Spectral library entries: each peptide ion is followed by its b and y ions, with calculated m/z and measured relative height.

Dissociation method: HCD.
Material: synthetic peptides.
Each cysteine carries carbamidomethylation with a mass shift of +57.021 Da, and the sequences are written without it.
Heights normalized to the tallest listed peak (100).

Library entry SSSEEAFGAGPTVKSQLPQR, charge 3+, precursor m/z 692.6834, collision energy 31
175.071   17 <b2>
175.119   8 <y1>
321.190   16 <y5^2>
400.230   19 <y3>
577.338   13 <y10^2>
605.849   26 <y11^2>
641.367   45 <y12^2>
641.373   45 <y5>
669.878   87 <y13^2>
728.405   23 <y6>
743.412   100 <y14^2>
778.931   75 <y15^2>
843.452   41 <y16^2>
856.500   18 <y7>
907.973   19 <y17^2>
951.489   29 <y18^2>

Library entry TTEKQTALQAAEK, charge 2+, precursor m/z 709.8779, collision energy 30
147.113   54 <y1>
203.103   26 <b2>
276.155   38 <y2>
347.193   29 <y3>
418.230   36 <y4>
460.240   17 <b4>
501.267   18 <b9^2>
544.309   36 <y10^2>
546.288   26 <y5>
588.299   36 <b5>
608.830   37 <y11^2>
659.354   37 <y12^2>
659.372   37 <y6>
730.409   41 <y7>
831.457   100 <y8>
959.516   93 <y9>
1087.611   24 <y10>

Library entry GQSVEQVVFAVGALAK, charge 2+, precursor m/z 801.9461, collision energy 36
147.113   57 <y1>
186.087   100 <b2>
218.150   47 <y2>
273.119   61 <b3>
331.234   40 <y3>
402.271   24 <y4>
459.293   89 <y5>
558.361   45 <y6>
629.398   44 <y7>
776.466   71 <y8>
875.535   62 <y9>
974.603   33 <y10>
1102.662   29 <y11>
1231.704   25 <y12>

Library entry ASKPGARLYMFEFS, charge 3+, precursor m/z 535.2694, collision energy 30
106.050   56 <y1>
159.076   5 <b2>
253.118   56 <y2>
287.171   7 <b3>
384.224   1 <b4>
472.769   8 <b9^2>
538.289   36 <b10^2>
611.824   40 <b11^2>
676.345   100 <b12^2>
749.879   10 <b13^2>
944.531   6 <b9>
1075.572   8 <b10>
1222.640   3 <b11>
1351.683   10 <b12>

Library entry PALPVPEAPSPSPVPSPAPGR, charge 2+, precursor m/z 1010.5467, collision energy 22
169.097   8 <b2>
175.119   1 <y1>
282.181   22 <b3>
329.193   5 <y3>
379.234   6 <b4>
478.302   53 <b5>
497.283   5 <y5>
575.355   1 <b6>
681.368   17 <y7>
704.398   6 <b7>
771.899   39 <y16^2>
775.435   18 <b8>
821.433   2 <y17^2>
869.960   100 <y18^2>
877.489   2 <y9>
926.502   23 <y19^2>
959.520   3 <b10>
1061.574   4 <y11>
1143.604   2 <b12>
1245.659   25 <y13>
1316.696   8 <y14>
1339.726   8 <b14>
1445.738   2 <y15>
1523.810   2 <b16>
1542.791   52 <y16>
1641.859   2 <y17>
1691.900   2 <b18>
1738.912   8 <y18>

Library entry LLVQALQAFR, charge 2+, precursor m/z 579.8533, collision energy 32
175.119   12 <y1>
227.175   93 <b2>
322.187   10 <y2>
326.244   8 <b3>
393.224   16 <y3>
417.235   5 <y7^2>
454.302   3 <b4>
466.769   6 <y8^2>
521.283   26 <y4>
525.340   4 <b5>
634.367   40 <y5>
638.424   1 <b6>
705.404   92 <y6>
833.463   100 <y7>
932.531   79 <y8>
1045.615   7 <y9>

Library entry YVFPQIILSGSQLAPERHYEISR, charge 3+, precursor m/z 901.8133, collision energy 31
175.119   3 <y1>
263.139   44 <b2>
375.235   4 <y3>
410.207   5 <b3>
593.802   3 <y9^2>
629.320   2 <y10^2>
635.319   1 <b5>
748.403   2 <b6>
793.408   4 <y13^2>
804.400   3 <y6>
821.918   23 <y14^2>
865.434   46 <y15^2>
921.977   62 <y16^2>
960.501   3 <y7>
978.518   85 <y17^2>
1035.061   62 <y18^2>
1099.090   26 <y19^2>
1100.581   4 <b19^2>
1147.616   100 <y20^2>
1186.596   1 <y9>
1221.150   21 <y21^2>
1221.644   32 <b21^2>
1270.685   2 <y22^2>

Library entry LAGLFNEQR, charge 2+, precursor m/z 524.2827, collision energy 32
175.119   7 <y1>
185.128   35 <b2>
242.150   45 <b3>
303.178   17 <y2>
347.169   5 <y5^2>
355.234   3 <b4>
403.711   2 <y6^2>
432.220   8 <y3>
432.222   8 <y7^2>
467.741   1 <y8^2>
546.263   32 <y4>
693.331   82 <y5>
806.416   11 <y6>
863.437   100 <y7>
934.474   38 <y8>

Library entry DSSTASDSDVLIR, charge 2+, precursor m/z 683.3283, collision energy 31
175.119   16 <y1>
203.066   22 <b2>
288.203   10 <y2>
290.098   4 <b3>
391.146   3 <b4>
401.287   16 <y3>
409.224   1 <y7^2>
452.740   1 <y8^2>
462.183   6 <b5>
488.259   2 <y9^2>
500.355   18 <y4>
538.783   1 <y10^2>
549.215   2 <b6>
582.299   1 <y11^2>
615.382   8 <y5>
625.815   1 <y12^2>
664.242   1 <b7>
702.414   29 <y6>
751.274   1 <b8>
817.441   33 <y7>
866.301   1 <b9>
904.473   100 <y8>
965.369   1 <b10>
975.511   60 <y9>
1076.558   20 <y10>
1163.590   7 <y11>

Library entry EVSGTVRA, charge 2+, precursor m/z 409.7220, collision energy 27
223.640   2 <y4^2>
229.118   7 <b2>
246.156   7 <y2>
295.666   5 <y6^2>
345.224   14 <y3>
365.198   1 <b7^2>
446.272   17 <y4>
503.294   31 <y5>
590.326   100 <y6>
689.394   1 <y7>